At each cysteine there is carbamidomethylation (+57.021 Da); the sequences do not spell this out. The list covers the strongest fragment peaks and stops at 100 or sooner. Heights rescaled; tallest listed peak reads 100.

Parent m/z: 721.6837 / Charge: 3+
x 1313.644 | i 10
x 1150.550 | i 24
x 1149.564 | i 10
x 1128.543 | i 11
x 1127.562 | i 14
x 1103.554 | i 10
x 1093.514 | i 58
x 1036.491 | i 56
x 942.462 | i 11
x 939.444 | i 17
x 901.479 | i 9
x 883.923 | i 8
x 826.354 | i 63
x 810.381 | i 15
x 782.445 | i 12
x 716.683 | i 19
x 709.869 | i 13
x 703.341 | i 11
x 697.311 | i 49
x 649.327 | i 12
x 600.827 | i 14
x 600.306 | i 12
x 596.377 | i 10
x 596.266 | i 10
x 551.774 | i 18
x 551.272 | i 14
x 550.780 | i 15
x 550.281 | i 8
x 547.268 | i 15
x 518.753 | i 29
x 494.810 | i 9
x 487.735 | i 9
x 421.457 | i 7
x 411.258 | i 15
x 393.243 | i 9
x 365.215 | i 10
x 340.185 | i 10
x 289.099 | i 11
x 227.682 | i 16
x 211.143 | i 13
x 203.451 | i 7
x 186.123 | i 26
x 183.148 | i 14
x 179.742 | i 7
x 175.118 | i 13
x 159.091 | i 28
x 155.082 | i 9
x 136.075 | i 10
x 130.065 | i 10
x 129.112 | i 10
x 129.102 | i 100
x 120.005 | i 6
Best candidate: GKPVTLWCQGPLETEEYR
Estimated probability: 99%
Other possibilities: none in contention
Chemical formula: C96H147N25O30S
Calculated mass: 2162.0466 Da
Error: -8.0 ppm
Cleavages seen: 10 of 17
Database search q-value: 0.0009
Organism: Homo sapiens
Measured neutral mass: 2162.029 Da
Residues the ladder does not order: G1-K2, P3-L6, C8-Q9, E15-Y17
Ions assigned: y1 at 175.118 | y4 at 596.266 | y5 at 697.311 | y6 at 826.354 | y7 at 939.444 | y8 at 1036.491 | y8 2+ at 518.753 | y9 at 1093.514 | y9 2+ at 547.268 | b2 at 186.123 | b6 at 596.377 | b7 at 782.445 | b10 at 1127.562 | b4-NH3 at 365.215 | int(GP) at 155.082 | int(PL-CO) at 183.148 | int(PL) at 211.143 | int(PLE) at 340.185 | int(PVTL) at 411.258 | imm R at 129.112 | imm Y at 136.075 | imm W at 159.091

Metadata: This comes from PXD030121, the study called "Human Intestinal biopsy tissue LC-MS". The material is from Homo sapiens. Experimental condition: material: colon biopsy tissue; clinical group: severe ulcerative colitis; treatment: none (no infliximab history). Enzyme: trypsin. These are HCD spectra acquired on Orbitrap Exploris 480.